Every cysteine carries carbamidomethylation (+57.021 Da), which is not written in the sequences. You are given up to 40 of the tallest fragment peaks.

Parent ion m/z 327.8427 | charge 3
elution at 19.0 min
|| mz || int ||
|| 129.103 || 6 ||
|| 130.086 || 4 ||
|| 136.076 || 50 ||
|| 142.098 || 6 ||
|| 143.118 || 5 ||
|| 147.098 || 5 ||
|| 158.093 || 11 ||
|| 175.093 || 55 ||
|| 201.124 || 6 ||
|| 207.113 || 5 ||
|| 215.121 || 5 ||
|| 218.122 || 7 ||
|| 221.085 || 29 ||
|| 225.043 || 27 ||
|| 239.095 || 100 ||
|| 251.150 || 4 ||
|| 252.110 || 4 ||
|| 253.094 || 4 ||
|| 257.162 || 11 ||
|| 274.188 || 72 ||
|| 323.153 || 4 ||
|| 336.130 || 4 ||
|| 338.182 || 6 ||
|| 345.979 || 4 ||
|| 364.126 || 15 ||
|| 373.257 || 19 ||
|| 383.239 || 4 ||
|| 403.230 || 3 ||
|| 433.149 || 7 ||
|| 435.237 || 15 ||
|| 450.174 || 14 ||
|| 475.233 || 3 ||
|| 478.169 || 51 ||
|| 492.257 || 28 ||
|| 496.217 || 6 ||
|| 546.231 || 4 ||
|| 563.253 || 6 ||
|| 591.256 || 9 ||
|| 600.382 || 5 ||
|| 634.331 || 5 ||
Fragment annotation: 158.093 y1-NH3 | 257.162 y2-NH3 | 274.188 y2 | 364.126 b3-H2O | 373.257 y3 | 478.169 b4-H2O | 591.256 b5-H2O | 600.382 y5
Likeliest peptide: EDHNLVVR
Probability: 0.90
Mods: none; Formula: C41H68N14O14; Precursor error: +2.4 ppm; Cleavages seen: 3 of 7; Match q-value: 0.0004; Source protein: UPF0303 protein BruAb1_1406 (BruAb1_1406, Q57C98); Residues: 144-151; Species: Brucella abortus; Residues whose order the peaks leave open: E1-H3, N4-L5, V7-R8

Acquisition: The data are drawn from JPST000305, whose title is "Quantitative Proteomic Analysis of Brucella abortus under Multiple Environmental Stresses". Species of origin: Brucella abortus. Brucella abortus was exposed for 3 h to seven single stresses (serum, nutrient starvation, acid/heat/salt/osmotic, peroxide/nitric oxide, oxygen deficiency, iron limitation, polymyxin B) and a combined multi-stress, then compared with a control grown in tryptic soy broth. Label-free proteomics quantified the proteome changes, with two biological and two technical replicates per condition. The protease here was trypsin. Instrument of acquisition: Q Exactive.